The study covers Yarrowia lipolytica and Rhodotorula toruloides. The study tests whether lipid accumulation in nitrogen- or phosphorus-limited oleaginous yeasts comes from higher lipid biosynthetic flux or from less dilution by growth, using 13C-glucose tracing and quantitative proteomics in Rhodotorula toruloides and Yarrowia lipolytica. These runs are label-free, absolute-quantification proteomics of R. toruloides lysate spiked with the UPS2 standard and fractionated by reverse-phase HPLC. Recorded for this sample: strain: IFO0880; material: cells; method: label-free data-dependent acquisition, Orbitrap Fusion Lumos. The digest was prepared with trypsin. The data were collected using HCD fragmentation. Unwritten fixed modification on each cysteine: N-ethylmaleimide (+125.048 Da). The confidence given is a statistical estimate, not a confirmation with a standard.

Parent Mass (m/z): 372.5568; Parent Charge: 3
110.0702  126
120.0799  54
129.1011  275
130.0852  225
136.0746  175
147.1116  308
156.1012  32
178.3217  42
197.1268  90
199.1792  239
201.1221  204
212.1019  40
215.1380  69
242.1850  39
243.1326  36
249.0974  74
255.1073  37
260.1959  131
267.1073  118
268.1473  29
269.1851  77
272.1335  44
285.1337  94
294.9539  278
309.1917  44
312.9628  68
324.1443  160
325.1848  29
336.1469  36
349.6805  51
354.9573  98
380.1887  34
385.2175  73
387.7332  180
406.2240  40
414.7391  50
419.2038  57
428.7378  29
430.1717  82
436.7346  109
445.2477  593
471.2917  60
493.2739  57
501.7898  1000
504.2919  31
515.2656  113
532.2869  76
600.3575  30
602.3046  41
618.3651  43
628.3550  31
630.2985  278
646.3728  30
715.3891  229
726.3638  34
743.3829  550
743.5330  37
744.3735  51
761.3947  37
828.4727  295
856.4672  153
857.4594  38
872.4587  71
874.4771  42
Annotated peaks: y1 +K 147.1116; y2 +L 260.1959; y4 +PN 471.2917; y5 +F 618.3651; y6^2+ +R 387.7332; y7^2+ +D 445.2477; y8^2+ +L 501.7898; b7 856.4672; b7^2+ 428.7378; y1-18 129.1011; y1-17 130.0852; y2-18 242.1850; y7-17 872.4587; y7-17^2+ 436.7346; y8-17^2+ 493.2739; a2 199.1792; a7 828.4727; int. PN 212.1019; int. DR 272.1335; int. PNL 325.1848; int. LDR 385.2175; int. DRF 419.2038; int. LDRF 532.2869; immonium F 120.0799
Candidate sequences: {"LLDRFPNLK": 0.99}
Modifications: none; Formula: C52H86N14O13; Calculated monoisotopic mass: 1114.6499 Da; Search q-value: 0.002; Protein: Uncharacterized protein (FGENESH: predicted gene_8.125, A0A0K3CFC6); Location: 98-106; Species: Rhodotorula toruloides; Termini: one end was not made by the enzyme; Residues whose order the peaks leave open: P6-N7